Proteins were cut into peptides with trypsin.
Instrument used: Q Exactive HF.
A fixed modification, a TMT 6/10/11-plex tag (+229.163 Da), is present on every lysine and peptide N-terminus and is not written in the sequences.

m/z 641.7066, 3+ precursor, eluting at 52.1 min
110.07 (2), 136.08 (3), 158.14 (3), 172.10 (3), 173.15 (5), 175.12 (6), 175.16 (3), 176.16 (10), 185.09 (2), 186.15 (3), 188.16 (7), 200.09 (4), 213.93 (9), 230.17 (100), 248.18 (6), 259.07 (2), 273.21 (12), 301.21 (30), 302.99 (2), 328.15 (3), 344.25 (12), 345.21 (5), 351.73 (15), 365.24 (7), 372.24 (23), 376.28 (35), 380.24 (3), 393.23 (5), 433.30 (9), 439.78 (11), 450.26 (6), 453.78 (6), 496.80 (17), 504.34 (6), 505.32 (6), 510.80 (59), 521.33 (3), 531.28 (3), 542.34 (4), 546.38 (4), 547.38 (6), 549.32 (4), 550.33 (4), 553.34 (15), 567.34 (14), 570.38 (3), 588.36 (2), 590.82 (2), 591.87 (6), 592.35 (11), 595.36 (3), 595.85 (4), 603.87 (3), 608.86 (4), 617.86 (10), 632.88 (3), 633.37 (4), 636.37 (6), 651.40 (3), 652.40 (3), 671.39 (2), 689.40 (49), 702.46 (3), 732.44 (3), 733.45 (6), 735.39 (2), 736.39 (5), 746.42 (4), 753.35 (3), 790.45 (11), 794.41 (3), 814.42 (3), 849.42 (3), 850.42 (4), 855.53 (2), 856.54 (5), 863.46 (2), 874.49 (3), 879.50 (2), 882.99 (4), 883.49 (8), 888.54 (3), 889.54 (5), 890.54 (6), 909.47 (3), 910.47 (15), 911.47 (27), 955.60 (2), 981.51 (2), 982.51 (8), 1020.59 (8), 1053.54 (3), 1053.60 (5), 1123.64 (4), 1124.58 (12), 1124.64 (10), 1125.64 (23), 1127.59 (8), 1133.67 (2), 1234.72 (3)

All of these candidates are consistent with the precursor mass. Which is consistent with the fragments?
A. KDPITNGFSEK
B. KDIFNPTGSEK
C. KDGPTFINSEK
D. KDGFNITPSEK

Option: D; peptide: KDGFNITPSEK. b and y ions matched to peaks: 7 for A, 5 for B, 7 for C and 16 for D.

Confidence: 0.99
Explained peaks: intact tag at 230.17 | b5^2+ at 510.80 | y4 at 689.40 | y1 at 376.28 | b2^2+ at 351.73 | b6^2+ at 567.34 | y5 at 790.45 | y3 at 592.35 | b7^2+ at 617.86 | b5 at 1020.59 | b4^2+ at 453.78 | y2 at 505.32 | y4^2+ at 345.21 | b7-H2O^2+ at 608.86 | b4-H2O at 888.54 | b3^2+ at 380.24 | b2 at 702.46 | b7 at 1234.72 | b6 at 1133.67 | y4-H2O at 671.39